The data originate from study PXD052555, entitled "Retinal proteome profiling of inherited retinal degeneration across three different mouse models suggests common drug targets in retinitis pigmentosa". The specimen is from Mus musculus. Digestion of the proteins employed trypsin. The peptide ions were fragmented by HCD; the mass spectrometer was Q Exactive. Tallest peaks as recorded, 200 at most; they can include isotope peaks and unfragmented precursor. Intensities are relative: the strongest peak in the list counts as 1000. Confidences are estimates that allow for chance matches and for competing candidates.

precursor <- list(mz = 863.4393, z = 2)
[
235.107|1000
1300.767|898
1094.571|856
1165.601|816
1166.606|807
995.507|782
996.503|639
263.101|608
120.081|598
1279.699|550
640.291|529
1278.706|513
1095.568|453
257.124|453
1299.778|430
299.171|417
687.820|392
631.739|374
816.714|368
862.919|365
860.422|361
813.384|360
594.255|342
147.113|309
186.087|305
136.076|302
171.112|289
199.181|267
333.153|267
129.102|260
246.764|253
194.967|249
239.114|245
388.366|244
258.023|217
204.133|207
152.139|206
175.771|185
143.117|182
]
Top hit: DFGQLAVELLDQSYK (99%)
Modified residues: none; Formula: C78H120N18O26; Explained intensity: 64%; Bonds covered: 8 of 14; Residues whose order the peaks leave open: D1-F2, G3-Q4, D11-Y14
Peak identities: 235.11 = a2, 1094.57 = y9, 1165.60 = y10, 1166.61 = y10 13C, 995.51 = y8, 996.50 = y8 13C, 263.10 = b2, 120.08 = immonium F, 1279.70 = y11 13C, 640.29 = y5, 1278.71 = y11, 1095.57 = y9 13C, 299.17 = internal GQL, 860.42 = b8, 147.11 = y1, 186.09 = internal GQ, 136.08 = immonium Y, 171.11 = internal AV, 333.15 = internal FGQ, 129.10 = y1-H2O, 143.12 = internal AV-CO